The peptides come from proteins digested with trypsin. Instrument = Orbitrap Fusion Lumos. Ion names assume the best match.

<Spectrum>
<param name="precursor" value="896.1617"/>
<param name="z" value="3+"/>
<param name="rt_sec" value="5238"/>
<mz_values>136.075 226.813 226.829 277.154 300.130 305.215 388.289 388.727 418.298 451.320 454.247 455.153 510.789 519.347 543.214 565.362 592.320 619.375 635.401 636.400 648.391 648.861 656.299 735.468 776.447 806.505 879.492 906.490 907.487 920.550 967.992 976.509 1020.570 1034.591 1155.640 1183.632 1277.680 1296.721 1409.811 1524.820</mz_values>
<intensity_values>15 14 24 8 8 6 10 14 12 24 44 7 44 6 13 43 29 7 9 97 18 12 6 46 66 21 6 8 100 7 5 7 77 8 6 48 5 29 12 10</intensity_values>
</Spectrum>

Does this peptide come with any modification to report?
Modified: yes (a TMTpro tag on the N-terminus and a TMTpro tag on K18).

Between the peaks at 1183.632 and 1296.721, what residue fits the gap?
Here the gap is 113.089, a match for leucine or isoleucine (L/I) with its residue mass of 113.084.

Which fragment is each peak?
136.08: immonium Y; 277.15: int. IY; 300.13: int. NNA; 305.22: intact tag; 418.30: b1; 451.32: y1; 519.35: b2; 565.36: y2; 619.38: y3-NH3; 636.40: y3; 648.39: b3; 735.47: y4; 776.45: b4; 806.51: y5; 879.49: a5; 907.49: b5; 920.55: y6; 1020.57: b6; 1034.59: y7; 1155.64: a7; 1183.63: b7; 1277.68: y9; 1296.72: b8; 1409.81: b9; 1524.82: b10

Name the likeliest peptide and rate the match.
[TMTpro]-LTEQMIYLLDQNNAVANK[TMTpro]
Est. probability: 99%

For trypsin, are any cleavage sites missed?
The peptide contains none.